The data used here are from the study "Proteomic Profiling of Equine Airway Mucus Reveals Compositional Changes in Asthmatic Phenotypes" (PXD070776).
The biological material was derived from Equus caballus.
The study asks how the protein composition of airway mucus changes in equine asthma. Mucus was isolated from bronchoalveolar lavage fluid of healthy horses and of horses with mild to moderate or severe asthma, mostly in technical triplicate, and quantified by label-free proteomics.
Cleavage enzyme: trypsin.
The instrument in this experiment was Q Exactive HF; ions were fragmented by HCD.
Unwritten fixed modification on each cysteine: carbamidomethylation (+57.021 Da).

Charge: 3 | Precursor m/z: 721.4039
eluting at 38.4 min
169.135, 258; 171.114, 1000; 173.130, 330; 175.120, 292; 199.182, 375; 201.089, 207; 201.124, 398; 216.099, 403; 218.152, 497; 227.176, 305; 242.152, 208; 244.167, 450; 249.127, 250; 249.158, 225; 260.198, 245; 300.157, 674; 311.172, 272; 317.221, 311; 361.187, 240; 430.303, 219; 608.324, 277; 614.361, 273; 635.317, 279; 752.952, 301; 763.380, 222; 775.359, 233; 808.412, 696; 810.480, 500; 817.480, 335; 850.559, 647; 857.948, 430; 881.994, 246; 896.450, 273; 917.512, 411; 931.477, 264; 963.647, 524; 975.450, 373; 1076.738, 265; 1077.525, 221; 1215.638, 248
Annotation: 218.152 -> y2 +AK, 317.221 -> y3 +V, 430.303 -> y4 +L, 850.559 -> y8, 963.647 -> y9 +L, 1076.738 -> y10 +L, 752.952 -> y14++, 817.480 -> y15++ +E, 881.994 -> y16++ +E, 917.512 -> y17++ +A, 201.124 -> b2 +IS, 311.172 -> b3-H2O, 857.948 -> b16-H2O++, 173.130 -> a2
Potential peptides:
1. ISQAEEGDQQLLGHLLLVAK: almost certain
PTMs: none
Theoretical neutral mass: 2161.1743 Da
Error: +7.2 ppm
Bond coverage: 11 of 19
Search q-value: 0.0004
Protein match: Histidine triad nucleotide binding protein 2 (HINT2, F7D5N4)
Observed mass: 2161.190 Da
Order taken from the database: I1-S2, G7-Q10, G13-L16, A19-K20